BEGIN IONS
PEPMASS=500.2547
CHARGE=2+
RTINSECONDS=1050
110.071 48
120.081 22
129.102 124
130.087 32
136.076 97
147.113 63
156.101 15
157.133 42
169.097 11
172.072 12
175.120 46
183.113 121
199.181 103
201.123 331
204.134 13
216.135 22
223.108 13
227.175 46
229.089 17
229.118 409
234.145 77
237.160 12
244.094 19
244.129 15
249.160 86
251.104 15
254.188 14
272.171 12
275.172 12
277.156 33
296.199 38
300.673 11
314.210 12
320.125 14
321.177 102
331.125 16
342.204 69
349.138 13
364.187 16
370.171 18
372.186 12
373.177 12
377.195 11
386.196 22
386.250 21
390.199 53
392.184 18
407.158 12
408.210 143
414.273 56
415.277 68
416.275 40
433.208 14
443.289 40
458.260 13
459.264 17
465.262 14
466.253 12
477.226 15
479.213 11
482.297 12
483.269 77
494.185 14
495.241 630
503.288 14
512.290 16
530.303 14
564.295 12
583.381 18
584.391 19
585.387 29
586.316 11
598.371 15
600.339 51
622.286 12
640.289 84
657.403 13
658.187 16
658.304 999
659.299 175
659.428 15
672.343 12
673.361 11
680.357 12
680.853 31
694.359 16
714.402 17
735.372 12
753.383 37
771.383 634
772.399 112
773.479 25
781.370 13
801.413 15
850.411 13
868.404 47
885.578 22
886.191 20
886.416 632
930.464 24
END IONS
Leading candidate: LDIYSSSSK
Confidence: almost certain
Close rivals: n/a
PTMs: none
Precursor error: +2.8 ppm
Bond coverage: 8 of 8
Organism: Cellulophaga lytica
Termini: one end was not made by the enzyme
Residues the ladder does not order: none
Assignments: y(1) +K 147.113 | y(2) +S 234.145 | y(3) +S 321.177 | y(4) +S 408.210 | y(5) +S 495.241 | y(6) +Y 658.304 | y(7) +I 771.383 | y(7)++ 386.196 | y(8) +D 886.416 | b(2) +LD 229.118 | b(3) +I 342.204 | y(1)-H2O 129.102 | y(1)-NH3 130.087 | y(2)-H2O 216.135 | y(4)-H2O 390.199 | y(5)-H2O 477.226 | y(6)-H2O 640.289 | y(7)-H2O 753.383 | y(7)-H2O++ 377.195 | y(8)-H2O 868.404 | a(2) 201.123 | a(3) 314.210 | YS-CO internal 223.108 | IY-CO internal 249.160 | YS internal 251.104 | IY internal 277.156 | SSSS internal 349.138 | IYS internal 364.187 | DIY internal 392.184 | DIYS internal 479.213 | imm Y 136.076

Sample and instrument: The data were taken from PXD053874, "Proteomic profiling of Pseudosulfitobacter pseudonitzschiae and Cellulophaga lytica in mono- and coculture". Species listed for the study: Cellulophaga lytica and Pseudosulfitobacter pseudonitzschiae. Experimental condition: material: cells from agar colonies; medium: RMAR agar (1.2% agar). Digestion protease: trypsin. For these measurements the instrument was Orbitrap Exploris 480 and fragmentation was done by HCD.